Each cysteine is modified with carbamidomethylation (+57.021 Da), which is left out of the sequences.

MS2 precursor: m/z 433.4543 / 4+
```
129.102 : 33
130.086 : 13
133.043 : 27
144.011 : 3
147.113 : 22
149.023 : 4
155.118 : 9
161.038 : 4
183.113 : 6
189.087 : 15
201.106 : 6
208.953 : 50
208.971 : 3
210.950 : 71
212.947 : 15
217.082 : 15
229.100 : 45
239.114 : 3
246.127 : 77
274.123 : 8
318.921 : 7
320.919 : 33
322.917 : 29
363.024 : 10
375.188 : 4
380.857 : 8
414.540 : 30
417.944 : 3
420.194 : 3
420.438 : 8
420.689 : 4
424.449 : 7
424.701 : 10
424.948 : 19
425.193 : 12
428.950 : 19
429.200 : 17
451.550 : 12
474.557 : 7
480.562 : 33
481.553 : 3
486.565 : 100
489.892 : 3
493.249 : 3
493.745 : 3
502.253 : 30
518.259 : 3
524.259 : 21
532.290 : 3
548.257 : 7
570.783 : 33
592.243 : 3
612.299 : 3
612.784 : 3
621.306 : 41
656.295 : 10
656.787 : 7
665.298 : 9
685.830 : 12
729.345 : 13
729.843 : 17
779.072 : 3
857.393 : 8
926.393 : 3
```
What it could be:
* CLSETHGEREPCKK 99%
PTMs: only the fixed ones
Elemental formula: C69H115N23O25S2
Theoretical neutral mass: 1729.7876 Da
Error: +0.3 ppm
Cleavages seen: 8 of 13
From protein: E3 SUMO-protein ligase CBX4 (CBX4, O00257)
Order not fixed by the main ion series: G7-E10, P11-K13
Fragment matches:
```
129.102 : 33 y1-H2O
130.086 : 13 y1-NH3
133.043 : 27 a1
144.011 : 3 ?
147.113 : 22 y1
149.023 : 4 ?
155.118 : 9 ?
161.038 : 4 ?
183.113 : 6 ?
189.087 : 15 internal-SE-CO
201.106 : 6 ?
208.953 : 50 ?
208.971 : 3 ?
210.950 : 71 ?
212.947 : 15 ?
217.082 : 15 internal-SE
229.100 : 45 ?
239.114 : 3 internal-TH
246.127 : 77 a2
274.123 : 8 b2
318.921 : 7 ?
320.919 : 33 ?
322.917 : 29 ?
363.024 : 10 ?
375.188 : 4 ?
380.857 : 8 y9+++
414.540 : 30 y10+++
417.944 : 3 ?
420.194 : 3 ?
420.438 : 8 ?
420.689 : 4 ?
424.449 : 7 ?
424.701 : 10 ?
424.948 : 19 ?
425.193 : 12 ?
428.950 : 19 precursor-H2O++++
429.200 : 17 precursor-NH3++++
451.550 : 12 ?
474.557 : 7 ?
480.562 : 33 ?
481.553 : 3 ?
486.565 : 100 y12+++
489.892 : 3 ?
493.249 : 3 y8-H2O++
493.745 : 3 y8-NH3++
502.253 : 30 y8++
518.259 : 3 ?
524.259 : 21 y13+++
532.290 : 3 y4
548.257 : 7 ?
570.783 : 33 y9++
592.243 : 3 ?
612.299 : 3 y10-H2O++
612.784 : 3 ?
621.306 : 41 y10++
656.295 : 10 ?
656.787 : 7 ?
665.298 : 9 ?
685.830 : 12 y11++
729.345 : 13 y12++
729.843 : 17 y12++ isotope
779.072 : 3 ?
857.393 : 8 ?
926.393 : 3 ?
```

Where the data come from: Sample species: Homo sapiens. Sample conditions: strain: U2OS; extract: His10-SUMO-2 conjugate purification (denaturing). Cleaved with trypsin. Precursor fragmentation: HCD.